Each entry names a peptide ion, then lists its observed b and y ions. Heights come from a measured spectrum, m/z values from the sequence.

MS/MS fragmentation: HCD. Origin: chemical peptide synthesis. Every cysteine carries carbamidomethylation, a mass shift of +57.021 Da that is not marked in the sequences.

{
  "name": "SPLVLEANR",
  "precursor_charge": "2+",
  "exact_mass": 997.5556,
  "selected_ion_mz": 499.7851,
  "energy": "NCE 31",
  "productMz": [175.119, 185.092, 245.124, 289.162, 298.176, 301.666, 351.201, 360.199, 397.245, 456.269, 489.242, 510.329, 602.326, 639.371, 701.394, 814.478, 824.451, 911.531],
  "rel_int": [35, 53, 2, 2, 58, 2, 2, 19, 15, 12, 29, 3, 100, 1, 68, 34, 1, 1],
  "label": ["y1", "b2", "y4 2+", "y2", "b3", "y5 2+", "y6 2+", "y3", "b4", "y8 2+", "y4", "b5", "y5", "b6", "y6", "y7", "b8", "y8"]
}

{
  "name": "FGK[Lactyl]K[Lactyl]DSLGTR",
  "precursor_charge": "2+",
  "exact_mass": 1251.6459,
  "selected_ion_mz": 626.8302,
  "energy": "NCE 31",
  "productMz": [175.119, 205.097, 276.167, 333.188, 404.198, 405.213, 424.727, 446.272, 524.785, 533.304, 553.296, 605.329, 648.331, 720.356, 848.447, 1048.563, 1078.542, 1105.585],
  "rel_int": [29, 10, 13, 41, 1, 71, 6, 14, 43, 35, 13, 9, 79, 5, 100, 14, 1, 34],
  "label": ["y1", "b2", "y2", "y3", "b6 2+", "b3", "y7 2+", "y4", "y8 2+", "y5", "y9 2+", "b4", "y6", "b5", "y7", "y8", "b9", "y9"]
}

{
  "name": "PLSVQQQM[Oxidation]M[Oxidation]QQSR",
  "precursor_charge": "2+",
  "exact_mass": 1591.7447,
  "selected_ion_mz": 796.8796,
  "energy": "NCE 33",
  "productMz": [175.119, 211.144, 262.151, 298.176, 390.210, 397.245, 518.268, 525.303, 653.362, 748.353, 812.339, 940.398, 1196.515, 1382.615],
  "rel_int": [31, 66, 34, 100, 26, 14, 28, 16, 16, 31, 18, 19, 40, 19],
  "label": ["y1", "b2", "y2", "b3", "y3", "b4", "y4", "b5", "b6", "y12 2+", "y6", "y7", "y9", "y11"]
}

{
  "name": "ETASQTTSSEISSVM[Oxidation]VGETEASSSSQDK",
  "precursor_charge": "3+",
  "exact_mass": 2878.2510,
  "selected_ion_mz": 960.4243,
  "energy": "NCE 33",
  "productMz": [147.113, 231.098, 262.140, 477.230, 564.262, 651.294, 738.326, 809.364, 938.406, 1022.427, 1039.454, 1168.496, 1225.518, 1324.586, 1471.622],
  "rel_int": [11, 17, 11, 10, 12, 30, 40, 52, 31, 27, 47, 30, 100, 34, 20],
  "label": ["y1", "b2", "y2", "y4", "y5", "y6", "y7", "y8", "y9", "b10", "y10", "y11", "y12", "y13", "y14"]
}

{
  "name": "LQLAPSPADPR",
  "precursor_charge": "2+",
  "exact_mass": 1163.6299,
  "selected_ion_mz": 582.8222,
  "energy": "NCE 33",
  "productMz": [175.119, 242.150, 272.172, 278.148, 355.234, 370.190, 426.271, 555.289, 642.321, 739.373, 810.410, 923.495],
  "rel_int": [6, 52, 100, 1, 22, 1, 4, 3, 2, 47, 15, 19],
  "label": ["y1", "b2", "y2", "y5 2+", "b3", "y7 2+", "b4", "y5", "y6", "y7", "y8", "y9"]
}

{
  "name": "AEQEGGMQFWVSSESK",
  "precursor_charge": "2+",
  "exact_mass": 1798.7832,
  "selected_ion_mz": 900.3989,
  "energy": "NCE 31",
  "productMz": [147.113, 201.087, 234.145, 329.146, 363.187, 450.219, 458.188, 485.237, 515.210, 537.251, 549.267, 636.320, 671.808, 703.272, 736.330, 822.399, 969.468, 978.399, 1097.526, 1164.478, 1228.567, 1263.546, 1342.610, 1471.652, 1566.653, 1599.711],
  "rel_int": [73, 60, 21, 20, 14, 1, 26, 8, 10, 100, 2, 69, 2, 12, 1, 41, 13, 5, 22, 3, 6, 2, 17, 3, 2, 2],
  "label": ["y1", "b2", "y2", "b3", "y3", "y4", "b4", "y8 2+", "b5", "y5", "y9 2+", "y6", "y12 2+", "b7", "y13 2+", "y7", "y8", "b9", "y9", "b10", "y10", "b11", "y12", "y13", "b14", "y14"]
}

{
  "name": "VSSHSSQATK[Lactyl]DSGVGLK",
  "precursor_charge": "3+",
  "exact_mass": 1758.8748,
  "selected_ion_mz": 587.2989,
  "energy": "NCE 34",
  "productMz": [147.113, 159.113, 187.108, 260.197, 317.218, 338.187, 357.164, 411.199, 416.287, 473.308, 488.769, 560.340, 675.367, 713.321, 784.358, 807.392, 875.483, 976.531],
  "rel_int": [100, 28, 27, 11, 33, 56, 9, 15, 12, 17, 10, 28, 80, 13, 27, 21, 34, 30],
  "label": ["y1", "y3 2+", "b2", "y2", "y3", "y7 2+", "b7 2+", "b4", "y4", "y5", "y9 2+", "y6", "y7", "b7", "b8", "b16 2+", "y8", "y9"]
}

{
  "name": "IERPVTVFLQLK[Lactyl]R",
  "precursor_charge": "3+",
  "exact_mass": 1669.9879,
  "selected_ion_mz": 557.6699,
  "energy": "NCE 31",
  "productMz": [175.119, 188.121, 244.663, 298.182, 308.692, 348.706, 365.235, 375.235, 398.240, 399.235, 438.769, 471.774, 488.319, 496.288, 528.316, 592.345, 595.356, 616.378, 648.887, 696.404, 714.938, 729.462, 779.459, 795.472, 876.530, 942.541, 975.599, 1055.625, 1076.646, 1183.683],
  "rel_int": [31, 1, 3, 8, 6, 8, 8, 26, 9, 7, 1, 6, 55, 2, 1, 1, 9, 100, 1, 30, 2, 50, 4, 65, 33, 43, 1, 8, 1, 3],
  "label": ["y1", "y2 2+", "y3 2+", "b5 2+", "y4 2+", "b6 2+", "y5 2+", "y2", "b7 2+", "b3", "y6 2+", "b8 2+", "y3", "b4", "b9 2+", "b10 2+", "b5", "y4", "b11 2+", "b6", "y11 2+", "y5", "y12 2+", "b7", "y6", "b8", "y7", "b9", "y8", "b10"]
}

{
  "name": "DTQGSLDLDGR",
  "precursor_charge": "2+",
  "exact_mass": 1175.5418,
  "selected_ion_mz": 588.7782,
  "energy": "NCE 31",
  "productMz": [175.119, 217.082, 232.140, 345.140, 347.167, 460.251, 480.741, 531.265, 575.278, 602.278, 688.362, 775.394, 832.416, 960.474],
  "rel_int": [46, 30, 55, 9, 23, 42, 2, 4, 47, 2, 20, 33, 100, 26],
  "label": ["y1", "b2", "y2", "b3", "y3", "y4", "y9 2+", "y10 2+", "y5", "b6", "y6", "y7", "y8", "y9"]
}

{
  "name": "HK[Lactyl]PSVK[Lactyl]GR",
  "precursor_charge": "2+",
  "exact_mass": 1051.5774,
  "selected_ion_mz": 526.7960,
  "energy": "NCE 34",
  "productMz": [175.119, 232.140, 266.166, 338.182, 358.208, 432.257, 458.267, 531.325, 618.357, 715.410, 915.526],
  "rel_int": [2, 1, 1, 38, 1, 1, 3, 1, 3, 100, 10],
  "label": ["y1", "y2", "y4 2+", "b2", "y6 2+", "y3", "y7 2+", "y4", "y5", "y6", "y7"]
}